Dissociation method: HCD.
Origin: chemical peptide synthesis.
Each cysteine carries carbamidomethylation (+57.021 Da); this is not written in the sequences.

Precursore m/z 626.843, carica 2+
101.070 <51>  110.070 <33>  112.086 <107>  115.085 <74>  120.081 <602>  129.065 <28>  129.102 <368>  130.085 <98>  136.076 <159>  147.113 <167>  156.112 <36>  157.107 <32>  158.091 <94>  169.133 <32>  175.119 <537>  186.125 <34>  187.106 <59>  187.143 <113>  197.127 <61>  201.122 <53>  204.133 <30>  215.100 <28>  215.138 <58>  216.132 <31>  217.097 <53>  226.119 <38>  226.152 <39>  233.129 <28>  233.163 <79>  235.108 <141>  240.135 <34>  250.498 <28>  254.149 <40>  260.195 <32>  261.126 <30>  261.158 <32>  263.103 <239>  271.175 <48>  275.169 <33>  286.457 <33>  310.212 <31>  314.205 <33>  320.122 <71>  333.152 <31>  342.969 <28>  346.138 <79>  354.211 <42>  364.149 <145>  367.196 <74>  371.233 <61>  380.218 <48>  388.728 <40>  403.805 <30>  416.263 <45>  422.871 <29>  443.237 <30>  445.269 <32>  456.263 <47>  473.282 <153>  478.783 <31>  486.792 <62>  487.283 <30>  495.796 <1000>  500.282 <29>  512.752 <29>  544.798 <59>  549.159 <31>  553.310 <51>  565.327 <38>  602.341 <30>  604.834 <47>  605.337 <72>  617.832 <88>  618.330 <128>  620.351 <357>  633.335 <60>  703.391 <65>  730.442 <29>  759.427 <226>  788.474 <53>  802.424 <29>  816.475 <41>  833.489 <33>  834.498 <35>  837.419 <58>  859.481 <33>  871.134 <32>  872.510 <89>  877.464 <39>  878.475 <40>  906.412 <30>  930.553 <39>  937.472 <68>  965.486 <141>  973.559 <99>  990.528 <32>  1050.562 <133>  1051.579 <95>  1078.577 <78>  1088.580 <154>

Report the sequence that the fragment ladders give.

Precursor record: m/z 626.843 | charge 2+ | neutral mass 1251.671 Da.

y series, C-terminal end first, starting from the mass of water plus a proton (19.018):
y1 175.119: +156.101 = R
y3 416.263: +241.144 = a gap (could be L/I + Q, in either order)
y4 473.282: +57.019 = G
y5 620.351: +147.069 = F
Final y -> MH+: 632.33 = a gap that this step does not resolve

Beginning at a proton (1.007), read the b ions from the N-terminus:
b2 263.103: +262.096 = a gap (could be D + F, or M + M, in either order)
b3 364.149: +101.046 = T
b5 633.335: +269.186 = a gap (could be L/I + R, in either order)
b7 837.419: +204.084 = a gap (could be F + G, in either order)
b8 965.486: +128.067 = Q
b9 1078.577: +113.091 = L/I
End of the b ladder to MH+ - H2O: 156.09 = R

These steps get as far as <262.096>T<269.186>FGQLR, leaving the gaps open. L stands for leucine or isoleucine, which have the same mass.

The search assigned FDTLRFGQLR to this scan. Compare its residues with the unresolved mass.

262.096 Da is FD, whose residues add up to 262.095.
269.186 Da is LR, whose residues add up to 269.185.
Total: 1251.672 Da calculated, 1251.671 Da from the precursor.

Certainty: very high, 99%
Fragment annotation: 101.070 imm. Q, 112.086 imm. R-NH3, 120.081 imm. F, 157.107 y1-H2O, 158.091 y1-NH3, 175.119 y1, 187.143 internal-TL-CO, 197.127 internal-TL-H2O, 215.138 internal-TL, 235.108 a2, 263.103 b2, 271.175 y2-NH3, 346.138 b3-H2O, 364.149 b3, 380.218 y6-NH3++, 388.728 y6++, 416.263 y3, 445.269 y7++, 473.282 y4, 486.792 y8-H2O++, 487.283 y8-NH3++, 495.796 y8++, 544.798 y9-NH3++, 553.310 y9++, 605.337 a5, 617.832 prec-H2O++, 618.330 prec-NH3++, 620.351 y5, 633.335 b5, 759.427 y6-NH3, 837.419 b7, 872.510 y7-NH3, 965.486 b8, 973.559 y8-NH3, 1078.577 b9, 1088.580 y9-NH3